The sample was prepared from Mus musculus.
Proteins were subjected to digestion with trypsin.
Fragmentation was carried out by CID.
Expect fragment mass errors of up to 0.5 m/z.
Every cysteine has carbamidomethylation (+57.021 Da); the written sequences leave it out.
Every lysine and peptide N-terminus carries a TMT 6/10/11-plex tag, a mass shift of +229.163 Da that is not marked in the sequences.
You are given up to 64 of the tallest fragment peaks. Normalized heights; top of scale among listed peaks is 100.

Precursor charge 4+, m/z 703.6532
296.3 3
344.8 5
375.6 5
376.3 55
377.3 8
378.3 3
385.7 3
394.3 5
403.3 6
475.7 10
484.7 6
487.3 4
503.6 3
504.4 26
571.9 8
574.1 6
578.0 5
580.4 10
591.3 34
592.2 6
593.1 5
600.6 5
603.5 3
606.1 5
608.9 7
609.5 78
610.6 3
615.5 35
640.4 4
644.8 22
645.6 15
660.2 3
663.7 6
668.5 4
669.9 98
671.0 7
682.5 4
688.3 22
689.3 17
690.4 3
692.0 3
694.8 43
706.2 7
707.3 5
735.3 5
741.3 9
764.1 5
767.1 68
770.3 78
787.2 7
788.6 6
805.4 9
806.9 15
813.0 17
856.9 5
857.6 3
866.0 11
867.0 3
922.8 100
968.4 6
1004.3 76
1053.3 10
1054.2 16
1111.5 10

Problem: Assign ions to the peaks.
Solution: 376.3 y1 +K; 504.4 y2 +Q; 591.3 y3 +S; 805.4 y5 +VD; 640.4 y9++; 580.4 b7++; 644.8 b8++ +E; 767.1 b10++ +PF; 866.0 b12++ +PT; 922.8 b13++ +I; 1004.3 b14++ +Y; 1111.5 b16++ +VD; 487.3 y2-NH3; 688.3 y4-H2O; 806.9 b11-NH3++ or b11-H2O++; 377.3 y1 isotope; 592.2 y3 isotope

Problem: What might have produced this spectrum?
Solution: {"ALMTVGKEPFPTIYVDSQK": "99%"}

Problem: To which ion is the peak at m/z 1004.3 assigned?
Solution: The peak at m/z 1004.3 comes from b14++, that is, the first 14 residues (ALMTVGKEPFPTIY), charge 2+.

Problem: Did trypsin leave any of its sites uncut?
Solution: The peptide has 1, after K7.

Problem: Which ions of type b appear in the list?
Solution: b7, b8, b10, b12, b13, b14 and b16.

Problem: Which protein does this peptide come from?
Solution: Asparagine--tRNA ligase, cytoplasmic (Nars1, Q8BP47), residues 43 to 61.